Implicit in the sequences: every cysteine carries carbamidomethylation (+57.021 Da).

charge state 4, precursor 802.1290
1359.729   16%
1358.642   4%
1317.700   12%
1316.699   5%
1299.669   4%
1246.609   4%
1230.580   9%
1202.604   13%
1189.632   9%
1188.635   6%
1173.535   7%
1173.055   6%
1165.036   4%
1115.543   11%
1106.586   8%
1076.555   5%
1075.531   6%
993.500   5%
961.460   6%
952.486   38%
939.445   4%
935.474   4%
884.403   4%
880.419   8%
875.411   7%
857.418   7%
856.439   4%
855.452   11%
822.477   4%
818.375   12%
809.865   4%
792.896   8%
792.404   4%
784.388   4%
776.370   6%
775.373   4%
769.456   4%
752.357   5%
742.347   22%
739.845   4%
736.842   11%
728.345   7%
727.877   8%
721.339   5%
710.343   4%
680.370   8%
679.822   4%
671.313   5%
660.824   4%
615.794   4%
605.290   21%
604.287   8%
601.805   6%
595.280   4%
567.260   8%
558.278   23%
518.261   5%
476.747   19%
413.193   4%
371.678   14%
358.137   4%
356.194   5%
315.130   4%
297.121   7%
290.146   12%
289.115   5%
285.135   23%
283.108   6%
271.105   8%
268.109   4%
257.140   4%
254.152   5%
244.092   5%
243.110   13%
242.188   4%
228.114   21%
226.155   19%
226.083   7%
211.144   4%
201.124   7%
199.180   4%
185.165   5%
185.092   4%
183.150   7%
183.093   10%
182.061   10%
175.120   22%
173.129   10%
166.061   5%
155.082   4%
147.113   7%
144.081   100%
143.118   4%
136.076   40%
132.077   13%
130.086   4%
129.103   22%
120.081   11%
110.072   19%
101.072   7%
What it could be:
#1 KWTTAPKPTMADELYNQDYPIHSVEDR (90%)
Calculated monoisotopic mass: 3204.5186 Da; Precursor error: -9.9 ppm; Explained intensity: 33%; Cleavages seen: 12 of 26; Source protein: Glycine amidinotransferase, mitochondrial (GATM, P50440); Residues: 209-235; Residues whose order the peaks leave open: K1-D12, E13-L14, P20-I21, V24-E25
Peak assignments: [(136.076, "Imm-Y"), (952.486, "y8"), (558.278, "y9++"), (175.120, "y1"), (742.347, "y6"), (605.290, "y5"), (110.072, "Imm-H"), (476.747, "y8++"), (371.678, "y6++"), (290.146, "y2"), (818.375, "y13++"), (1115.543, "y9"), (736.842, "y12++"), (1230.580, "y10"), (101.072, "Imm-Q"), (518.261, "y4"), (671.313, "y11-NH3++"), (679.822, "y11++"), (809.865, "y13-NH3++"), (358.137, "internal NQD"), (615.794, "y10++"), (1358.642, "y11"), (939.445, "y15++")]

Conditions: Species: Homo sapiens. The sample: material: liver tissue; method: LC-MS/MS, Q Exactive HF. MS2 fragmentation method: HCD.